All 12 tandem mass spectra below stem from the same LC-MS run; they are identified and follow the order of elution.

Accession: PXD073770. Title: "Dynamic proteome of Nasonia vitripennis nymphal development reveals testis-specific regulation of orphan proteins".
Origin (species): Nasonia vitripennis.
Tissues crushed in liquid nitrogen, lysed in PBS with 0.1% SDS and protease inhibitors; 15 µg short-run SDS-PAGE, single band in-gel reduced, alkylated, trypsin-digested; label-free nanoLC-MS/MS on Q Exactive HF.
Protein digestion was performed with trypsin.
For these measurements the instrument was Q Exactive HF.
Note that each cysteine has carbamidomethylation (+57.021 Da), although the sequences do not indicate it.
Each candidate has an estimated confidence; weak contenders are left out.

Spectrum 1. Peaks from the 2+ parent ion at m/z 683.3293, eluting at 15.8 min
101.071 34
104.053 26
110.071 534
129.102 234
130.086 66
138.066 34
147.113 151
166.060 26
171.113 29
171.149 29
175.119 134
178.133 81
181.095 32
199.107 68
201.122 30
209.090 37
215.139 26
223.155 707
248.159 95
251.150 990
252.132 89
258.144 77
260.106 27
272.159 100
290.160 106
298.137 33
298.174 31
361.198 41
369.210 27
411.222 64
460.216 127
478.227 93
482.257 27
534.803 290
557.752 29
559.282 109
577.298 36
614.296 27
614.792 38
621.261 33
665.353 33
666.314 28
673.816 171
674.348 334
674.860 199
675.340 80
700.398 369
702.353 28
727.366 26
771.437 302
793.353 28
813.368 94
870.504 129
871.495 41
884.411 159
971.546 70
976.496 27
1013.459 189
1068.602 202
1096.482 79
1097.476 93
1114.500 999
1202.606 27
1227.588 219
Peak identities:
ion	m/z
y1	175.119
y2	361.198
y6	813.368
y7	884.411
y8	1013.459
y9	1114.500
y9^2	557.752
y10	1227.588
y10^2	614.296
b2	251.150
y9-H2O	1096.482
y9-NH3	1097.476
a2	223.155
p-H2O^2	673.816
int. LT	215.139
immonium H	110.071
y10^2+i	614.792
Leading candidate: HLTEASNNHWR as its M+1 isotope (near certain, 99%)

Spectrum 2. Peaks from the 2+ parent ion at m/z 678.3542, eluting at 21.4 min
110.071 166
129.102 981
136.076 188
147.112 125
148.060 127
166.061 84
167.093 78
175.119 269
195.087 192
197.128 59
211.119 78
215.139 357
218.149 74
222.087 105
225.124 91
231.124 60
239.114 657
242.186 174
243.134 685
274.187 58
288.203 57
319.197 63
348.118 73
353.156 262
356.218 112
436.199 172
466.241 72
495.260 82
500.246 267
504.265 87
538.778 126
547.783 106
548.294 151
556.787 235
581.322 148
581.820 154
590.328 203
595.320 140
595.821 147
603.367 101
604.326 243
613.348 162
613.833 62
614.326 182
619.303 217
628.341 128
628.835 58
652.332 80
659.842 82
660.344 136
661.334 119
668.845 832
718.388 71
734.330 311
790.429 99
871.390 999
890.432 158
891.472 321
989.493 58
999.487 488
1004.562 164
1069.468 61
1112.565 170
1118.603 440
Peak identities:
ion	m/z
y1	148.060
y5	619.303
y6	734.330
y7	871.390
y7^2	436.199
y8	999.487
y8^2	500.246
y9	1112.565
y9^2	556.787
b2	243.134
b3	356.218
b8^2	504.265
b9^2	547.783
b10^2	604.326
b2-H2O	225.124
b5-H2O	603.367
b6-H2O	718.388
b8-H2O^2	495.260
b9-H2O^2	538.778
b10-H2O^2	595.320
a2	215.139
p-H2O^2	668.845
int. IK	242.186
immonium H	110.071
b10-H2O^2+i	595.821
Leading candidate: ELIKHDRDSIE as its M+1 isotope (near certain, 99%)

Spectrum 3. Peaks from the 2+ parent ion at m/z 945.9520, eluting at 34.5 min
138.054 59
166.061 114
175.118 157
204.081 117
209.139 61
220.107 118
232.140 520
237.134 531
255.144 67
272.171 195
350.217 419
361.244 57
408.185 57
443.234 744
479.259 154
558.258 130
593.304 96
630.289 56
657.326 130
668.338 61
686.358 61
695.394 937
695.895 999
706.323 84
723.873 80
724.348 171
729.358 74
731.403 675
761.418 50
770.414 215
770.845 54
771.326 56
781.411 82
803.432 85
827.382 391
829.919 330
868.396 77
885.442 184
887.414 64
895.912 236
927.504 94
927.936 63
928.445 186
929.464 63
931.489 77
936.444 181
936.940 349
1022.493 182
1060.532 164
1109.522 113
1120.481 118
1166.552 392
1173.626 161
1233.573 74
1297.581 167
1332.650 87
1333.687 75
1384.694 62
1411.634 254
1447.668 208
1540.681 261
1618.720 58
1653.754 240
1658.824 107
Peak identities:
ion	m/z
y1	175.118
y2	272.171
y4	443.234
y5	558.258
y6	657.326
y7	770.414
y8	885.442
y9	1022.493
y10	1109.522
y11	1166.552
y12	1297.581
y13	1411.634
y13^2	706.323
y14	1540.681
y14^2	770.845
y15	1653.754
y15^2	827.382
y16^2	895.912
b2	237.134
b3	350.217
b4	479.259
b5	593.304
b6	724.348
b8	868.396
b10	1120.481
b11	1233.573
b12	1332.650
b13	1447.668
b15	1618.720
y2-NH3	255.144
a2	209.139
p-H2O^2	936.444
p-NH3^2	936.940
Leading candidate: VHLENMGSHDIVDGNPR as its M+1 isotope (near certain, 99%)

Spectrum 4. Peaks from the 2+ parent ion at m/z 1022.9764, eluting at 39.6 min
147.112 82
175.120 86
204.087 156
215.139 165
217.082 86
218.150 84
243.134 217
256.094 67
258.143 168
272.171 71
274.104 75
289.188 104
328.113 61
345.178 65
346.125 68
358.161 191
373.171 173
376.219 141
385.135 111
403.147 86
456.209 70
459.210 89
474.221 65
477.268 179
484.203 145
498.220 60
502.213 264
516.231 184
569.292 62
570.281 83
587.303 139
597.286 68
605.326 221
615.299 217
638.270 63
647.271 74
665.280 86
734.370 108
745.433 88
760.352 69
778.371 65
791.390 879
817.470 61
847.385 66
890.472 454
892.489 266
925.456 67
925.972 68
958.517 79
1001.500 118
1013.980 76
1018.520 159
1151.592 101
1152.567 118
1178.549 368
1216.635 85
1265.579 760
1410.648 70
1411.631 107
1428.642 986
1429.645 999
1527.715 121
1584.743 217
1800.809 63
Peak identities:
ion	m/z
y1	147.112
y2	218.150
y3	289.188
y4	376.219
y5	477.268
y6	605.326
y7	734.370
y8	791.390
y10	1018.520
y11	1178.549
y12	1265.579
y13	1428.642
y14	1527.715
y15	1584.743
y17	1800.809
b2	243.134
b3	358.161
b4	459.210
b5	516.231
b6	615.299
y10-NH3	1001.500
y13-NH3	1411.631
b5-H2O	498.220
b6-H2O	597.286
b7-H2O	760.352
b8-H2O	847.385
a2	215.139
a6	587.303
int. DT	217.082
int. DTG-H2O	256.094
int. TGV	258.143
int. DTG	274.104
int. EDT-H2O	328.113
int. EDT	346.125
int. DTGV	373.171
int. EDTG	403.147
y13+i	1429.645
Leading candidate: IEDTGVYSCQVGEQTSAAK as its M+2 isotope (near certain, 99%)

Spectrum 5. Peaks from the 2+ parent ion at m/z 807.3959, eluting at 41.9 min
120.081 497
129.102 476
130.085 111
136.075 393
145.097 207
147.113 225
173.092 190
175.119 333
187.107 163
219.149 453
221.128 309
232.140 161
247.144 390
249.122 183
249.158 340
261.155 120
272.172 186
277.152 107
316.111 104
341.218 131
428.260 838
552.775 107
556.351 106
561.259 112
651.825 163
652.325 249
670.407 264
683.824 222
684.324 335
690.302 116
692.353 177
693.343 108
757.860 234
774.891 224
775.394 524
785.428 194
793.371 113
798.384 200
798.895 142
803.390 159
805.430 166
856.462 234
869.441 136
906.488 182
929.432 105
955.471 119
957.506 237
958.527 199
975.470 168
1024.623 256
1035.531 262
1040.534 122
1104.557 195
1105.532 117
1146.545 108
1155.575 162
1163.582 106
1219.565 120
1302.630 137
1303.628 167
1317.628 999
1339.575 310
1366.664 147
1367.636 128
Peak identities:
ion	m/z
y1	175.119
y2	232.140
y4	428.260
y5	556.351
y6	670.407
y7	785.428
y8	856.462
y9	957.506
y10	1104.557
y10^2	552.775
y11	1219.565
y12	1366.664
y12^2	683.824
b2	247.144
y11-CH4SO	1155.575
y12-CH4SO^2	651.825
a2	219.149
p-CH4SO^2	774.891
p-NH3^2	798.384
immonium F	120.081
y12-CH4SO^2+i	652.325
y12^2+i	684.324
p-CH4SO^2+i	775.394
Leading candidate: VFFDM[+15.9949]TADNKPVGR as its M+1 isotope (near certain, 99%)

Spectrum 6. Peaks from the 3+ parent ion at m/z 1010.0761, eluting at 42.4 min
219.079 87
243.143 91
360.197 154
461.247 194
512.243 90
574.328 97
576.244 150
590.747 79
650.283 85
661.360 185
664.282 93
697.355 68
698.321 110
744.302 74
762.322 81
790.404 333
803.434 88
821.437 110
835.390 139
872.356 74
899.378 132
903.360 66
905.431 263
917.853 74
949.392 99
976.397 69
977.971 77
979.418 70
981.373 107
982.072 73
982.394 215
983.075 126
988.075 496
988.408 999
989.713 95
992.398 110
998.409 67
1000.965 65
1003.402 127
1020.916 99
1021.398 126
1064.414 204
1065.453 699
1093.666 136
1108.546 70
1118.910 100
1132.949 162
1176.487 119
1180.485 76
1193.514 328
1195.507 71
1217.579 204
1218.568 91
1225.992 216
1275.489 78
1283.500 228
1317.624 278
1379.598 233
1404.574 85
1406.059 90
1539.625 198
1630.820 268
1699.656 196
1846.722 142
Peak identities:
ion	m/z
y3	360.197
y4	461.247
y5	574.328
y6	661.360
y7	790.404
y8	905.431
y9	1065.453
y10	1193.514
y11	1379.598
y12	1539.625
y13	1699.656
y14	1846.722
y15^2	992.398
y16^2	1020.916
y17^2	1064.414
y18^2	1132.949
y19^2	1225.992
y22^2	1404.574
b2	219.079
b5	576.244
b6	762.322
b7	899.378
b10	1180.485
b10^2	590.747
b11^2	664.282
b12^2	744.302
b15^2	981.373
b17^2	1118.910
b20^2	1283.500
y10-NH3	1176.487
b5-CH4SO	512.243
b6-CH4SO	698.321
p-CH4SO^3	988.075
p-H2O^3	1003.402
int. NK	243.143
p-CH4SO^3+i	988.408
Leading candidate: AM[+15.9949]NKDWHSGHFCCWQCDESLTGQR as its M+2 isotope (near certain, 99%)

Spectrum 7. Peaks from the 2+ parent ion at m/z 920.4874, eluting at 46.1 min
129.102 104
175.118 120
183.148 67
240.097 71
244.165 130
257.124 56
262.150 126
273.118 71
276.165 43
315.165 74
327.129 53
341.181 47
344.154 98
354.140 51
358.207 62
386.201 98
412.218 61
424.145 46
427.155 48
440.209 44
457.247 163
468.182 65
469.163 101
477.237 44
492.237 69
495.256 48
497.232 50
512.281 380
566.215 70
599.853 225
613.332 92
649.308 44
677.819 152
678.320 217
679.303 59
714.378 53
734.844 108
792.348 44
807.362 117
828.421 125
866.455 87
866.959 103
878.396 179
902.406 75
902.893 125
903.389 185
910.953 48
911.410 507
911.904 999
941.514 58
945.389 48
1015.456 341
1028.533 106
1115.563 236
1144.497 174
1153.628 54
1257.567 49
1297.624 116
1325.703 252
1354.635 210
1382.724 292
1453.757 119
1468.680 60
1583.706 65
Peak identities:
ion	m/z
y2	244.165
y3	358.207
y5	512.281
y6	613.332
y7	714.378
y8	828.421
y9	941.514
y10	1028.533
y11	1115.563
y13	1325.703
y14	1382.724
y15	1453.757
b3	315.165
b4	386.201
y1-H2O	129.102
y3-NH3	341.181
y5-NH3	495.256
b5-NH3	440.209
b6-NH3	497.232
int. NAA	257.124
int. SNA	273.118
int. SNAA	344.154
Leading candidate: LSNAAGPISSINTTPGNPK as its M+1 isotope (near certain, 99%)

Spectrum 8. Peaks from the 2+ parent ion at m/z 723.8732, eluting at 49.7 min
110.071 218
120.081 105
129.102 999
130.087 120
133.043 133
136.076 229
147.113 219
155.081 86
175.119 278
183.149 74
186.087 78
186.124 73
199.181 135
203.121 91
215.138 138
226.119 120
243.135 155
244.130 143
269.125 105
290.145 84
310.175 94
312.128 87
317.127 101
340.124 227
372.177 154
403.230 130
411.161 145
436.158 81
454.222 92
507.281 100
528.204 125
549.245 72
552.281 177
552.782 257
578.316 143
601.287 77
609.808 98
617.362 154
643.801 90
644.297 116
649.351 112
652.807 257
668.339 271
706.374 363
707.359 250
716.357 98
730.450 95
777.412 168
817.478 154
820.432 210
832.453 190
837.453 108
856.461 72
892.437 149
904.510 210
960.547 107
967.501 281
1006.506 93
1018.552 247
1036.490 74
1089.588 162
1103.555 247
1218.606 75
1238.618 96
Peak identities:
ion	m/z
y1	175.119
y2	290.145
y3	403.230
y5	617.362
y6	730.450
y7	817.478
y8	904.510
y9	1018.552
y10	1089.588
b3	186.087
b5-NH3	340.124
b6-NH3	411.161
Leading candidate: GGAGNANSSLTILDR as its M+1 isotope (near certain, 98%)

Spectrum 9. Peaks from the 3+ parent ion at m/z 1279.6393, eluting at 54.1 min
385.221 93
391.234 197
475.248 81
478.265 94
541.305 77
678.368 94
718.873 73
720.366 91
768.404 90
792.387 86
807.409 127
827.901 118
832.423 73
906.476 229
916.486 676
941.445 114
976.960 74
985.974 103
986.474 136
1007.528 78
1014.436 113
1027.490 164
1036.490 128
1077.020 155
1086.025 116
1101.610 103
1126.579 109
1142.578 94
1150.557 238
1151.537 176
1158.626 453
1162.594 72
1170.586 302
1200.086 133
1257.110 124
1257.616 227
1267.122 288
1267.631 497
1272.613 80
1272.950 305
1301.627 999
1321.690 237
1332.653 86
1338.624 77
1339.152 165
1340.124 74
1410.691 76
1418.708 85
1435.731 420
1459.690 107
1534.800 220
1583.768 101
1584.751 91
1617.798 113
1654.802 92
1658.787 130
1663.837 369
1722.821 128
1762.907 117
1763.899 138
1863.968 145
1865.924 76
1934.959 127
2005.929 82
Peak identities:
ion	m/z
y3	391.234
y4	478.265
y6	720.366
y8	916.486
y10	1101.610
y11	1158.626
y12	1321.690
y13	1435.731
y14	1534.800
y15	1663.837
y15^2	832.423
y16	1762.907
y17	1863.968
y25^2	1267.122
y26^2	1332.653
b3	385.221
b5	541.305
b6	678.368
b7	807.409
b8	906.476
b9	1007.528
b10	1170.586
b11	1301.627
b14	1583.768
b14^2	792.387
b15	1654.802
b15^2	827.901
b19^2	985.974
b20^2	1036.490
b21^2	1086.025
b22^2	1150.557
b23^2	1200.086
b24^2	1257.110
b25^2	1338.624
b28^2	1459.690
y13-NH3	1418.708
b18-H2O^2	941.445
b19-H2O^2	976.960
b20-H2O^2	1027.490
b21-H2O^2	1077.020
p-H2O^3	1272.613
p-NH3^3	1272.950
b19^2+i	986.474
b24^2+i	1257.616
y25^2+i	1267.631
y16+i	1763.899
Leading candidate: IRDGVHEVTYMPGQAGSTATVEVNYGGKPVQNSPFK as its M+3 isotope (near certain, 99%)

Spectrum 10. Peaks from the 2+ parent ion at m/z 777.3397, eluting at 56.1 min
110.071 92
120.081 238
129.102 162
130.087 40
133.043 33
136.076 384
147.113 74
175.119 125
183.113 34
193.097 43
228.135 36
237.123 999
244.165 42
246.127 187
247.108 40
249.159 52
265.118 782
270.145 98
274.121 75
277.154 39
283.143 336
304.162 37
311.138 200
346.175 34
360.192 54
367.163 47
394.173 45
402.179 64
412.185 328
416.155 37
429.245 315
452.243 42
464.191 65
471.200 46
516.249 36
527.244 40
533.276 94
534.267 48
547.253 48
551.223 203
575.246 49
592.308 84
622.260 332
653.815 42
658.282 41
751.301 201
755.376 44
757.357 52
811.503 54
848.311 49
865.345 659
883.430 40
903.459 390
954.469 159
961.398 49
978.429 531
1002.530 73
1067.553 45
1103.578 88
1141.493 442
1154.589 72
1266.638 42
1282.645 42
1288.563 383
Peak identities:
ion	m/z
y1	175.119
y2	304.162
y3	464.191
y4	551.223
y5	622.260
y6	751.301
y7	865.345
y8	978.429
y9	1141.493
y10	1288.563
b2	265.118
b3	412.185
b4	575.246
y7-NH3	848.311
y8-NH3	961.398
b2-H2O	247.108
b3-H2O	394.173
a2	237.123
a4	547.253
int. LN	228.135
int. YL-CO	249.159
int. YL	277.154
int. YF-CO	283.143
int. YF	311.138
immonium F	120.081
immonium C(cam)	133.043
immonium Y	136.076
Leading candidate: TYFYLNEASCER as its M+1 isotope (near certain, 99%)

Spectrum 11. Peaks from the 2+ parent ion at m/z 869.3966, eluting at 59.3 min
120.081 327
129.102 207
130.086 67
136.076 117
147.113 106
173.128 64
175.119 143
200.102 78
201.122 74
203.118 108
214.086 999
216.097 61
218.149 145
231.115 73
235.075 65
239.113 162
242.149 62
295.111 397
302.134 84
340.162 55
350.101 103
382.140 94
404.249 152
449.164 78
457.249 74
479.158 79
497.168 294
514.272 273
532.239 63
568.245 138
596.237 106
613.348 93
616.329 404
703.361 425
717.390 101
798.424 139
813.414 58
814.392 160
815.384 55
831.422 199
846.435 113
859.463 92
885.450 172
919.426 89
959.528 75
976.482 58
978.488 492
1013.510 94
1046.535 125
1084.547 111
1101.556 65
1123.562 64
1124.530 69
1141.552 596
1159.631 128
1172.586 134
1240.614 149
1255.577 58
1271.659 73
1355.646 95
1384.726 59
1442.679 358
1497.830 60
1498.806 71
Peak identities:
ion	m/z
y1	147.113
y2	218.149
y4	404.249
y6	616.329
y7	703.361
y8	831.422
y9	978.488
y10	1141.552
y11	1240.614
y12	1355.646
y13	1442.679
b2	295.111
b3	382.140
b4	497.168
b5	596.237
y1-H2O	129.102
y1-NH3	130.086
y2-NH3	201.122
y8-H2O	813.414
y8-NH3	814.392
y10-NH3	1124.530
b2-CH4SO	231.115
b4-H2O	479.158
b5-CH4SO	532.239
a5	568.245
int. QS	216.097
int. M[+15.9949]S	235.075
int. SDV	302.134
int. M[+15.9949]SD	350.101
immonium F	120.081
immonium Y	136.076
Leading candidate: FM[+15.9949]SDVYFQSPDSVAK as its M+1 isotope (near certain, 99%)

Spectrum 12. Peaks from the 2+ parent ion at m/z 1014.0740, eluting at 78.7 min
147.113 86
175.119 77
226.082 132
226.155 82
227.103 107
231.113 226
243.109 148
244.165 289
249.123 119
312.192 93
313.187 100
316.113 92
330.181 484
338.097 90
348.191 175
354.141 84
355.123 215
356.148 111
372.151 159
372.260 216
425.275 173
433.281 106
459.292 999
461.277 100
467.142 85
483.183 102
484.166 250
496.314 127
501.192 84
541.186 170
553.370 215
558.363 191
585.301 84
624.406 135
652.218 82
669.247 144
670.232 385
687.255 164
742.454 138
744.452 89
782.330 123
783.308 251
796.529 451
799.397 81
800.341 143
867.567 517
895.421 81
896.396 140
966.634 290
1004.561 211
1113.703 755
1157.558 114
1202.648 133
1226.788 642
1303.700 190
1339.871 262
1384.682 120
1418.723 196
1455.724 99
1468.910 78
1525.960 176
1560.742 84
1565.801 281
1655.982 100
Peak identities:
ion	m/z
y1	147.113
y2	244.165
y3	372.260
y7	796.529
y8	867.567
y9	966.634
y10	1113.703
y11	1226.788
y12	1339.871
y13	1468.910
b2	243.109
b3	372.151
b4	501.192
b6	687.255
b7	800.341
y2-H2O	226.155
b2-NH3	226.082
b3-H2O	354.141
b3-NH3	355.123
b4-H2O	483.183
b4-NH3	484.166
b5-NH3	541.186
b6-H2O	669.247
b6-NH3	670.232
b7-H2O	782.330
b7-NH3	783.308
b8-H2O	895.421
b8-NH3	896.396
p-H2O^2	1004.561
int. PTL	312.192
int. EEG	316.113
int. PTLL	425.275
int. PTLLK	553.370
Leading candidate: QNEEGEIIFVAPTLLKPK as its M+1 isotope (near certain, 99%)